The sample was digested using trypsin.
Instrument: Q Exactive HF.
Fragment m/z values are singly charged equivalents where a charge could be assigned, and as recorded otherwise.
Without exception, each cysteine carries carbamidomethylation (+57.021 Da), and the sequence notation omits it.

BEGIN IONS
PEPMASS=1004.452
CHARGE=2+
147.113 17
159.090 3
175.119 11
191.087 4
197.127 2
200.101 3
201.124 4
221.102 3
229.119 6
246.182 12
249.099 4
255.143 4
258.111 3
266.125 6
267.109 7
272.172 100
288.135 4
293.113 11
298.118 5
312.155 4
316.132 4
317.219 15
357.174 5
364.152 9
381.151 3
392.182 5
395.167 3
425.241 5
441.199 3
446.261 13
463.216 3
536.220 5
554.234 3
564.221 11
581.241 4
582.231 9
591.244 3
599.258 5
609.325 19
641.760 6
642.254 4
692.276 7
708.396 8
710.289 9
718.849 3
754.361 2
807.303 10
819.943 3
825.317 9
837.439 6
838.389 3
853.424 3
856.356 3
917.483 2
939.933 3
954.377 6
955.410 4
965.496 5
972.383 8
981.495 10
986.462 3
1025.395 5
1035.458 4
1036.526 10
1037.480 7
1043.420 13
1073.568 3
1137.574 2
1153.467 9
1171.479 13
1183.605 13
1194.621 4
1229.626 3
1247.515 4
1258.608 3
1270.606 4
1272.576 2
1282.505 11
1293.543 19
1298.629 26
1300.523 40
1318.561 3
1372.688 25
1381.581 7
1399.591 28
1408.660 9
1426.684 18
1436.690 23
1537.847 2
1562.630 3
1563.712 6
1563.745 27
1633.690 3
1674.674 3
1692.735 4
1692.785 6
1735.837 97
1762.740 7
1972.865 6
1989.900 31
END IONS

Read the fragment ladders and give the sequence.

The neutral mass is 2006.889 Da for the 2+ precursor at m/z 1004.452.

y series, C-terminal end first, starting from the mass of water plus a proton (19.018):
y1 147.113: +128.095 = K
y2 246.182: +99.069 = V
y3 317.219: +71.037 = A
y4 446.261: +129.042 = E
y5 609.325: +163.064 = Y
y6 708.396: +99.071 = V
y7 837.439: +129.043 = E
y8 965.496: +128.057 = Q
y9 1036.526: +71.030 = A
y10 1183.605: +147.079 = F
y11 1298.629: +115.024 = D
y12 1426.684: +128.055 = Q
y13 1563.745: +137.061 = H
y14 1692.785: +129.040 = E
Gap from the last y ion to MH+: 315.11 = a gap that could be E + W

We read the b series from the N-terminus, starting from a proton (1.007):
b2 316.132: +315.125 = a gap that could be E + W
b4 582.231: +266.099 = a gap that could be E + H
b5 710.289: +128.058 = Q
b6 825.317: +115.028 = D
b7 972.383: +147.066 = F
b8 1043.420: +71.037 = A
b9 1171.479: +128.059 = Q
b10 1300.523: +129.044 = E
b11 1399.591: +99.068 = V
b ion 1762.740: +363.149 = a stretch that the mass alone does not identify
Interval from the last b ion to the full peptide (MH+ less H2O): 227.15 = a gap that could be A + R, or K + V, or L/I + N, or Q + V

That gives <315.125>EHQDFAQEVYEAVK; these steps do not settle the rest.

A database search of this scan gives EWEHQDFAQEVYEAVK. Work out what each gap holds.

315.125: EW, 315.122 by calculation
Whole peptide: calculated 2006.901 Da, measured 2006.889.

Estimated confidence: 0.90
Fragment matches:
b_10 1300.52
b_11 1399.59
y_13 1563.75
y_11 1298.63
y_5 609.33
y_12 1426.68
y_1 147.11
y_3 317.22
b_8 1043.42
b_9 1171.48
y_10 1183.61
y_4 446.26
y_2 246.18
b_4-H2O 564.22
b_10-H2O 1282.51
YE internal 293.11
y_9 1036.53
b_6-H2O 807.30
b_9-H2O 1153.47
b_4 582.23
b_5 710.29
YEA internal 364.15
b_6 825.32
b_7 972.38
y_6 708.40
EH internal 267.11
b_5-H2O 692.28
b_11-H2O 1381.58
b_14 1762.74
EV internal 229.12
b_7-H2O 954.38
b_10-H2O++ 641.76
HQ internal 266.13
y_14 1692.79
y_7 837.44
y_8 965.50
QEV internal 357.17
b_2-H2O 298.12
EVY internal 392.18
a_2 288.14
EH-H2O internal 249.10
EV-CO internal 201.12
b_10-NH3++ 642.25
b_2 316.13
y_14-NH3++ 838.39
HQD internal 381.15
AQ internal 200.10
EHQ internal 395.17
b_13-NH3 1674.67
VYEA internal 463.22
a_4 554.23
immonium W 159.09
y_15++ 939.93